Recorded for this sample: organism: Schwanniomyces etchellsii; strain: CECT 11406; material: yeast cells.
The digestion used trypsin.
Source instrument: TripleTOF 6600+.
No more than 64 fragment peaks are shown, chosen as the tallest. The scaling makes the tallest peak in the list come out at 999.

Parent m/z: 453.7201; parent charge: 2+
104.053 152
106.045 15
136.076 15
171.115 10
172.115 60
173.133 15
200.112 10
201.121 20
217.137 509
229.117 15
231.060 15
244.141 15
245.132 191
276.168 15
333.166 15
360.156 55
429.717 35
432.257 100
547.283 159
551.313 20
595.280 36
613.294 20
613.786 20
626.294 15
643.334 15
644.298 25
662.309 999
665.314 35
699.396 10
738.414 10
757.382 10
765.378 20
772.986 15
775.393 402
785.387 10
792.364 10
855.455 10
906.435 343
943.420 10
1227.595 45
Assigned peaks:
y2	276.168
y4	432.257
y5	547.283
y6	662.309
y7	775.393
b2	245.132
b3	360.156
y6-H2O	644.298
y7-H2O	757.382
a2	217.137
p	906.435
int. VT	201.121
int. LD	229.117
int. DD	231.060
imm(M)	104.053
Sequence: MLDDGVTR
Match confidence: 0.99
Chemical formula: C36H63N11O14S | Theoretical neutral mass: 905.4277 Da | Precursor mass error: -2.2 ppm | Matched intensity: 86% | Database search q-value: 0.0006 | Measured neutral mass: 905.426 Da | Order not shown by the fragments: G5-V6, T7-R8